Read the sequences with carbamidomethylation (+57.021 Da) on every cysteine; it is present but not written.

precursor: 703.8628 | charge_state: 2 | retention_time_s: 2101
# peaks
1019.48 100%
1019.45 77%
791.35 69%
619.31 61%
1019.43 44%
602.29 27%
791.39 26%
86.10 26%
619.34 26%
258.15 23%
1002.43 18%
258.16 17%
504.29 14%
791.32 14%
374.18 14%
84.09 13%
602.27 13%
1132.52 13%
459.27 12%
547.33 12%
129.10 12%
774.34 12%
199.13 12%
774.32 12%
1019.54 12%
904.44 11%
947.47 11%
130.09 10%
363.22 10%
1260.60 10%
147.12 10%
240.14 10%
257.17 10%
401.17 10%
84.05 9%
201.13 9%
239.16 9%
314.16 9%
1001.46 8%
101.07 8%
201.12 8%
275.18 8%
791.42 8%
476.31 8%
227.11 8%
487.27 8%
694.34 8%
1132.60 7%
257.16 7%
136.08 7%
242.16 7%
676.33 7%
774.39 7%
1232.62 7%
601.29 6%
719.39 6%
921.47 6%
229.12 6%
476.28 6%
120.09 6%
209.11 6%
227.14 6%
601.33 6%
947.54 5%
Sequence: RSFIDGDLDIQK
Confidence: confident, 99%
PTMs: none
Molecular formula: C61H99N17O21
Calculated monoisotopic mass: 1405.7201 Da
Cleavages seen: 8 of 11
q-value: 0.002
Specificity: one end was not made by the enzyme
Order taken from the database: R1-I4
Peak annotations:
147.12  y1
275.18  y2
504.29  b4
619.31  b5
676.33  b6
791.35  b7
904.44  b8
1019.48  b9
1132.60  b10
1260.60  b11
129.10  y1-H2O
257.16  y2-H2O
258.15  y2-NH3
1232.62  y11-H2O
227.11  b2-NH3
374.18  b3-NH3
487.27  b4-NH3
601.29  b5-H2O
602.29  b5-NH3
774.34  b7-NH3
1001.46  b9-H2O
1002.43  b9-NH3
363.22  a3
401.17  internal-IDGD

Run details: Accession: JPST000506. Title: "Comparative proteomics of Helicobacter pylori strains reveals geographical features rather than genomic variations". Recorded for this sample: organism: Helicobacter pylori. Proteins were cut into peptides with trypsin.